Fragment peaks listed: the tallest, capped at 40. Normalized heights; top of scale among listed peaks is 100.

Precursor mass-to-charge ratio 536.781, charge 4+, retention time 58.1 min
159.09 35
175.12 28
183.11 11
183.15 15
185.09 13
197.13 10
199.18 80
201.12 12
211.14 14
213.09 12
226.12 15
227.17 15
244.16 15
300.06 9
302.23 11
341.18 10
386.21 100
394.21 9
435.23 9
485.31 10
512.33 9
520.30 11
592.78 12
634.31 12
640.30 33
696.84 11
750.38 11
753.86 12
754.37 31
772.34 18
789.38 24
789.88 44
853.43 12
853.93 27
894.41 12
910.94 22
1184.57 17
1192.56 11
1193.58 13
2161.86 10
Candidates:
#1 LIPDKANLGFRFPC(pam)DGPGR (confidence 70%)
Neutral mass: 2143.095 Da
Peak labels:
386.21 → y4
199.18 → a2
789.88 → y14²⁺ M+1
640.30 → y11²⁺
175.12 → y1
789.38 → y14²⁺
910.94 → y16²⁺
772.34 → y7
183.15 → int IP-CO
227.17 → b2
211.14 → int IP
185.09 → int PD-CO
853.43 → y15²⁺
753.86 → y13²⁺
213.09 → int PD
696.84 → y12²⁺
341.18 → int PDK

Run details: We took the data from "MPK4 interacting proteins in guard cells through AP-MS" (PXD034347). Derived from Arabidopsis thaliana. The sample: treatment: bait: anti-FLAG immunoprecipitation; extract: anti-FLAG immunoprecipitate. Cleavage enzyme: trypsin. MS/MS on Q Exactive, fragmentation by HCD.